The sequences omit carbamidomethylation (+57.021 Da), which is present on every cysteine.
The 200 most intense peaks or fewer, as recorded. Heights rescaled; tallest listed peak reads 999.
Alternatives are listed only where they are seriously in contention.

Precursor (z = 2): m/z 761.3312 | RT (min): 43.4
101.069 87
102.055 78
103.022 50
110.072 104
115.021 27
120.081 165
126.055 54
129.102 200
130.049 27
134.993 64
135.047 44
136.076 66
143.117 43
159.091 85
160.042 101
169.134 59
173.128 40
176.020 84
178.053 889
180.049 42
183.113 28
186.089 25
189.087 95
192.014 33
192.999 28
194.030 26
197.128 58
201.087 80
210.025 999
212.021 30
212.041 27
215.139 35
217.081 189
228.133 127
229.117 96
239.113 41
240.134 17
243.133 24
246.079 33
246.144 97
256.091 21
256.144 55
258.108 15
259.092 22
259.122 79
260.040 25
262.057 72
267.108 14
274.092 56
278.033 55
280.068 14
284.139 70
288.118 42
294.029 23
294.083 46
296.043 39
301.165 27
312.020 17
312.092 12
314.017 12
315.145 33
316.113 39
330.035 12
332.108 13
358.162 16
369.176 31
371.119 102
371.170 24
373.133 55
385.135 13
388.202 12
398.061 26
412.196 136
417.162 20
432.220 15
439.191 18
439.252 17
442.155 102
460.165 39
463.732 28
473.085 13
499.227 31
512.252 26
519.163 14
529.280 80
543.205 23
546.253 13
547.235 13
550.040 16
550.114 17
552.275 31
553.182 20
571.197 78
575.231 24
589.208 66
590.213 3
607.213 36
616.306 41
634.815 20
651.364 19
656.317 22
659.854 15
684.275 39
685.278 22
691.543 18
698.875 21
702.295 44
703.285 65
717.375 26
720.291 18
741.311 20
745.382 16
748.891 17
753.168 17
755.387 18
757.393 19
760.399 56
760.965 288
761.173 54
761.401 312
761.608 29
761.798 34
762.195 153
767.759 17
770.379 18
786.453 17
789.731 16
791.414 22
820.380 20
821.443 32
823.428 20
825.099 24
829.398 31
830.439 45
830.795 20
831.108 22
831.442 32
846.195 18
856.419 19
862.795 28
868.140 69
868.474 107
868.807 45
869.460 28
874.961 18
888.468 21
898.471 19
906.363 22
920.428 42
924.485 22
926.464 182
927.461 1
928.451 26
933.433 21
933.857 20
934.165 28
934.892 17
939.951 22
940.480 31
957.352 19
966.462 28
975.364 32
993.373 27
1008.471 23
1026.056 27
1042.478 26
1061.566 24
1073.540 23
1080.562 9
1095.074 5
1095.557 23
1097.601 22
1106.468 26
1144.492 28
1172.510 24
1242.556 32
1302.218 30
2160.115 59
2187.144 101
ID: EGSDAEIGM[Oxidation]SPWQV, 90%
Chemical formula: C64H96N16O25S | Theoretical neutral mass: 1520.6453 Da | Error: +1.7 ppm | Share of listed intensity explained: 14% | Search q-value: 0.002 | Protein's organism: Homo sapiens | Neutral mass: 1520.648 Da | Order not fixed by the main ion series: E1-A5, G8-M9, Q13-V14
Peak annotations: {"101.069": "immonium Q", "102.055": "a1", "159.091": "immonium W", "228.133": "y2-H2O", "229.117": "y2-NH3", "246.144": "y2", "256.091": "b3-H2O", "371.119": "b4-H2O", "432.220": "y3", "442.155": "b5-H2O", "460.165": "b5", "512.252": "y4-NH3", "529.280": "y4", "571.197": "b6-H2O", "589.208": "b6", "590.213": "b6 13C", "616.306": "y5", "684.275": "b7-H2O", "685.278": "b7-H2O 13C", "702.295": "b7", "741.311": "b8-H2O", "975.364": "b10-H2O", "993.373": "b10"}

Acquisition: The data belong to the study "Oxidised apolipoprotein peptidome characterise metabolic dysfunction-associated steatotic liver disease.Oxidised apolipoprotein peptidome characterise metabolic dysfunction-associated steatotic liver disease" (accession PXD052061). Material from Homo sapiens was analysed. Experimental condition: material: serum. No protease was used to prepare these peptides. MS used: Q Exactive.